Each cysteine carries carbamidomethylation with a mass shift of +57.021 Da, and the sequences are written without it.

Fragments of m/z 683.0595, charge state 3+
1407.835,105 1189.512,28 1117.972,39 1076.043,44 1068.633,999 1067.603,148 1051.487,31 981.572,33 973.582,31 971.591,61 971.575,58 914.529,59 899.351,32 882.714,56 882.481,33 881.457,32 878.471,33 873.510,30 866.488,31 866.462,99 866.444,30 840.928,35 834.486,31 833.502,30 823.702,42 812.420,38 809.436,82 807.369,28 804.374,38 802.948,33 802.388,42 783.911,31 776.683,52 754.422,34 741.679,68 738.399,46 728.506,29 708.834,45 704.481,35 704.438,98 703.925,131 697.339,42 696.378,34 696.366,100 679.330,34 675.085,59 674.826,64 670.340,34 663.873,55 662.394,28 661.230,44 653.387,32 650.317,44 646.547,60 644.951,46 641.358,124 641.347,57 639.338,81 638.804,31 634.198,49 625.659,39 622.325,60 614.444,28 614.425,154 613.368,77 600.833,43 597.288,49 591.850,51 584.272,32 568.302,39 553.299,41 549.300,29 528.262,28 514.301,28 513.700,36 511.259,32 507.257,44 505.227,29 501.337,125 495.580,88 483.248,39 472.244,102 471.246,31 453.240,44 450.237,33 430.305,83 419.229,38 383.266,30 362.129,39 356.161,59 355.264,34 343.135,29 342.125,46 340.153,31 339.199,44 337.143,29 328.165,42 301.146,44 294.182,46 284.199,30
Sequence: GIIVEEPQIPDEIIAIVAK
ID confidence: confident
Modified residues: none | Molecular formula: C94H159N21O29 | Cleavages seen: 10 of 18 | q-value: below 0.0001 | Measured neutral mass: 2046.157 Da | Order taken from the database: G1-I3, D11-I13, I16-K19
Matched peaks: {"b3+": 284.199, "b4+": 383.266, "y4+": 430.305, "IVEE internal": 471.246, "y5+": 501.337, "PDEII internal": 568.302, "y6+": 614.425, "PDEIIA internal": 639.338, "b6+": 641.347, "y13++": 703.925, "b7+": 738.399, "b8+": 866.462, "y16++": 882.481, "y9+": 971.575, "y10+": 1068.633}

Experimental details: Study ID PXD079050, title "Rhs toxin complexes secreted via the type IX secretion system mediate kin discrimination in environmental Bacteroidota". The sample under study is from Chryseobacterium nematophagum. Protein cleavage by trypsin. Acquisition instrument: timsTOF HT.